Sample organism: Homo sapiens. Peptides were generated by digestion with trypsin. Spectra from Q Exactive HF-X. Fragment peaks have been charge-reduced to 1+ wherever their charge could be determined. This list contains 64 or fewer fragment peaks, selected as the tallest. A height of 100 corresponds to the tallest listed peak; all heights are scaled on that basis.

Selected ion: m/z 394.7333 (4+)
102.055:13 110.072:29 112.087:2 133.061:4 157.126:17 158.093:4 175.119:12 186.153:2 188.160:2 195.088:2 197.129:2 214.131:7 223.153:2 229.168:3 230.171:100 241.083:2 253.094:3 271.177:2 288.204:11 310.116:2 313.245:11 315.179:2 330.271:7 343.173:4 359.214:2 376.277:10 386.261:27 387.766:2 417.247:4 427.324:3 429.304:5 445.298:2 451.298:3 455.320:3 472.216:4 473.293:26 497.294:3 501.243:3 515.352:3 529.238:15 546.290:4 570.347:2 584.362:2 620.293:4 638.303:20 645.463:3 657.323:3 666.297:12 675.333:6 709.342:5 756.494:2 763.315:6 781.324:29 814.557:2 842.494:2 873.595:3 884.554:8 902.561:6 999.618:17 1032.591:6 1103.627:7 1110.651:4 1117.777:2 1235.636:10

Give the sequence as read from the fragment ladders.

With m/z 394.7333 and charge 4+, the precursor has a neutral mass of 1574.904 Da.

y ladder, starting at 19.018 for water plus a proton, read from the C-terminus:
y1 175.119: +156.101 = R
y2 288.204: +113.085 = L/I
y3 417.247: +129.043 = E
y4 546.290: +129.043 = E
y5 675.333: +129.043 = E
y6 1032.591: +357.258 = K(+229.16)
y7 1103.627: +71.036 = A
Gap between the last y ion and the whole peptide (MH+): 472.28 = perhaps D + K(+229.16) (order unknown)

Partial sequence: [gap 472.28]AK[TMT6plex]EEELR. Each L may be isoleucine.

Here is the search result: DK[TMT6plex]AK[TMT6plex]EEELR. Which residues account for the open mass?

DK[TMT6plex] weighs 472.285, for the gap of 472.28.
Its calculated mass is 1574.903 Da, and the precursor gives 1574.904.

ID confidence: 99%
Explained peaks: 175.119 [y1 +R] | 288.204 [y2 +L] | 417.247 [y3 +E] | 546.290 [y4 +E] | 675.333 [y5 +E] | 1032.591 [y6 +K[TMT6plex]] | 1103.627 [y7 +A] | 473.293 [b2 +DK[TMT6plex]] | 451.298 [b4(2+) +AK[TMT6plex]] | 158.093 [y1-NH3] | 271.177 [y2-NH3] | 657.323 [y5-H2O] | 445.298 [a2] | 102.055 [imm E] | 112.087 [imm R-NH3] | 230.171 [cleaved tag]